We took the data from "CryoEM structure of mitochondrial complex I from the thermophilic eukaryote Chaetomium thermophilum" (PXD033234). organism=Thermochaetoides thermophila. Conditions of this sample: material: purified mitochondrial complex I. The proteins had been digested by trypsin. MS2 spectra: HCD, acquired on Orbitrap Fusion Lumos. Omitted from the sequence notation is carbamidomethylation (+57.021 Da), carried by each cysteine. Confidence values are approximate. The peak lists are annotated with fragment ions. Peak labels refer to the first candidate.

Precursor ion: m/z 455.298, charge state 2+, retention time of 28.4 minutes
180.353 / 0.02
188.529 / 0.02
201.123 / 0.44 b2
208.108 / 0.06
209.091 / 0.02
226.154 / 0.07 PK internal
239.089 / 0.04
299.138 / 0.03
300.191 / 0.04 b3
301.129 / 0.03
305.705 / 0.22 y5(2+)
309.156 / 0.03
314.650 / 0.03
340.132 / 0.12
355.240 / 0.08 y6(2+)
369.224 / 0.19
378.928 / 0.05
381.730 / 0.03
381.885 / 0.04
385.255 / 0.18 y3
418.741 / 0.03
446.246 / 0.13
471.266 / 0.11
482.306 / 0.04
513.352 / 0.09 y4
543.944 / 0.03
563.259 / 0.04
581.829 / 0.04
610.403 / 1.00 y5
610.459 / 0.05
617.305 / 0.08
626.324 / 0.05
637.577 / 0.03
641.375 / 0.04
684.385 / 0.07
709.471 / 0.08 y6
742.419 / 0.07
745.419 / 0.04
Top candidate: SLVPKPLR (near certain)
Modified residues: none; Molecular formula: C42H76N12O10; Theoretical neutral mass: 908.5807 Da; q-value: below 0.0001; Protein: Uncharacterized protein (CTHT_0070530, G0SHM2); Protein's organism: Chaetomium thermophilum; Residues the ladder does not order: S1-L2, P6-R8